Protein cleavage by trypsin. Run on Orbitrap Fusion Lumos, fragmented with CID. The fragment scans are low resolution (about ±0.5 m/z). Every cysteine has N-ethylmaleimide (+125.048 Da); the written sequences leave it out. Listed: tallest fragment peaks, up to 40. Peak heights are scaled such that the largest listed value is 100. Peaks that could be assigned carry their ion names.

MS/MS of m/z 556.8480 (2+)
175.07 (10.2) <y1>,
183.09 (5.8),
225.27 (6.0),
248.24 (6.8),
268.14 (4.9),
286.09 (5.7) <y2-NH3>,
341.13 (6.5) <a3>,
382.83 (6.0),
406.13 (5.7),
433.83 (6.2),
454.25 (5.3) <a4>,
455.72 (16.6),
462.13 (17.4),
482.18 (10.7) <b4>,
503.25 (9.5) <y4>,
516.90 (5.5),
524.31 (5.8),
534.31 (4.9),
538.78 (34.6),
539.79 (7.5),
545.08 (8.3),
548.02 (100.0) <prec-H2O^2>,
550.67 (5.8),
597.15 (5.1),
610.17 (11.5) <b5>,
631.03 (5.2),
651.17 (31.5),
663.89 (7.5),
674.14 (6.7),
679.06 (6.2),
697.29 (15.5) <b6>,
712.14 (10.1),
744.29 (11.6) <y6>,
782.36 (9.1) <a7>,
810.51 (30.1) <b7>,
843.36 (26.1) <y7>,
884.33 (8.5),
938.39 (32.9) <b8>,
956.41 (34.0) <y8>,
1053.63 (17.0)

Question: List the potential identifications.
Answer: RIVIQSIQR, 0.99

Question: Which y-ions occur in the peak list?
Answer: y1, y4, y6, y7 and y8.